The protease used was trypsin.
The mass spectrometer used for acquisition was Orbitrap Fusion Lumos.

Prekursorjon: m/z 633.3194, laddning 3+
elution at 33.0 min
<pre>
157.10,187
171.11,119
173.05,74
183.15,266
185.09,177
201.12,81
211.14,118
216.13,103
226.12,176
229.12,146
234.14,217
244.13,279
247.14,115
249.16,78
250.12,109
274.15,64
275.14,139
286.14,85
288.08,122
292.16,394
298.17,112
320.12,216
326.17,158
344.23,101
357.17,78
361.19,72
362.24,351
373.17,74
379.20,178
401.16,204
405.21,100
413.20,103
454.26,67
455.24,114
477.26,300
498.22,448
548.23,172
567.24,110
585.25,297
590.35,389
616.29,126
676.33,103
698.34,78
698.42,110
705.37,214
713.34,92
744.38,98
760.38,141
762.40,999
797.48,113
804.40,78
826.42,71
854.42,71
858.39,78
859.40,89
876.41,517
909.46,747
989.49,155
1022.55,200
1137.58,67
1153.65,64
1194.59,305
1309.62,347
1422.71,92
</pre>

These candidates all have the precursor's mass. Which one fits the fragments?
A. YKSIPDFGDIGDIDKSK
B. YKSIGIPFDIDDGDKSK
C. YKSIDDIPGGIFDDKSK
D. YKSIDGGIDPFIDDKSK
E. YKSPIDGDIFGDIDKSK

Final answer: E, YKSPIDGDIFGDIDKSK. Matched b and y ions by option: 11 for A, 6 for B, 9 for C, 8 for D and 18 for E.

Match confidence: almost certain, 99%
Labelled peaks: 157.10: SP-CO internal, 173.05: DG internal, 183.15: PI-CO internal, 185.09: SP internal, 201.12: ID-CO internal, 211.14: PI internal, 216.13: y2-H2O, 229.12: ID internal, 234.14: y2, 244.13: DK internal, 274.15: b2-H2O, 275.14: b2-NH3, 286.14: IDG internal, 288.08: DGD internal, 292.16: b2, 298.17: SPI internal, 320.12: FGD internal, 326.17: PID internal, 344.23: y3-H2O, 361.19: b3-H2O, 362.24: y3, 379.20: b3, 401.16: IDGD internal, 413.20: SPID internal, 455.24: y8(2+), 477.26: y4, 498.22: PIDGD internal, 590.35: y5, 705.37: y6, 744.38: y7-H2O, 760.38: y14(2+), 762.40: y7, 858.39: b8-H2O, 876.41: b8, 909.46: y8, 989.49: b9, 1022.55: y9, 1137.58: y10, 1194.59: y11, 1309.62: y12, 1422.71: y13
Probably co-isolated: LGADIVIHSLTK (2+), giving 171.11: b2, 357.17: b4, 698.42: y6, 797.48: y7, 1153.65: y11